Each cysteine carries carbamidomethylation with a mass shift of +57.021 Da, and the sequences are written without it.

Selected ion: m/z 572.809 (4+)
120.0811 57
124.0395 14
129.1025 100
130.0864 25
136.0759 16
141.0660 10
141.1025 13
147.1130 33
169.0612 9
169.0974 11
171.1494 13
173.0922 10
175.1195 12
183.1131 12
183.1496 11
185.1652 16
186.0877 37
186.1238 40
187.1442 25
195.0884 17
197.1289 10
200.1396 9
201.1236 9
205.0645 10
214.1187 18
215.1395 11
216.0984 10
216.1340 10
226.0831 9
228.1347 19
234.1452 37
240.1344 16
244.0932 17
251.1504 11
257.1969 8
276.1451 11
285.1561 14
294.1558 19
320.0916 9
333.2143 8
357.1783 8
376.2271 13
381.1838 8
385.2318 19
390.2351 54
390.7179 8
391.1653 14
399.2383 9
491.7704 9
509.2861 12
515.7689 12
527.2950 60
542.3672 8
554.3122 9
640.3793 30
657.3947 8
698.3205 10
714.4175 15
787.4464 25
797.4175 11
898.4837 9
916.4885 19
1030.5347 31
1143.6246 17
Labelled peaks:
147.11 y1 +K
234.15 y2 +S
333.21 y3 +V
390.24 y4 +G
527.30 y5 +H
640.38 y6 +L
787.45 y7 +F
916.49 y8 +E
1030.53 y9 +N
515.77 y9++
1143.62 y10 +L
257.20 b2 +KK
129.10 b2++
542.37 b5 +ATL
657.39 b6 +D
714.42 b7 +G
130.09 y1-NH3
216.13 y2-H2O
509.29 y5-H2O
898.48 y8-H2O
173.09 int(AT)
186.09 int(AN)
186.12 int(NV-CO)
187.14 int(TL-CO)
195.09 int(HG)
197.13 int(TL-H2O)
200.14 int(KA)
205.06 int(GM(+15.99))
214.12 int(NV)
215.14 int(TL)
216.10 int(NE-CO)
226.08 int(NE-H2O)
228.13 int(LN)
244.09 int(NE)
251.15 int(LH)
285.16 int(ANV)
294.16 int(HGV)
320.09 int(DGM(+15.99))
357.18 int(LNE)
391.17 int(NEF)
120.08 imm(F)
Sequences that fit:
* KKATLDGM(+15.99)ANVLNEFLHGVSK (almost certain, 99%)
PTMs: oxidation on M8
Elemental formula: C100H166N28O31S
Theoretical neutral mass: 2287.1995 Da
Explained intensity: 77%
From protein: Cytoplasmic filament protein A (cfpA, Q73PF7)
Species: Treponema denticola
Order not shown by the fragments: A3-L5, M8-V11

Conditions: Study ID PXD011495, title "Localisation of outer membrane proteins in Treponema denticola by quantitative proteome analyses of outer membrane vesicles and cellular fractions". The sample was sourced from Treponema denticola ATCC 35405. Conditions of this sample: strain: ATCC 35405. Proteins were proteolysed with trypsin. Peptides were fragmented with HCD and the spectra were recorded on Q Exactive.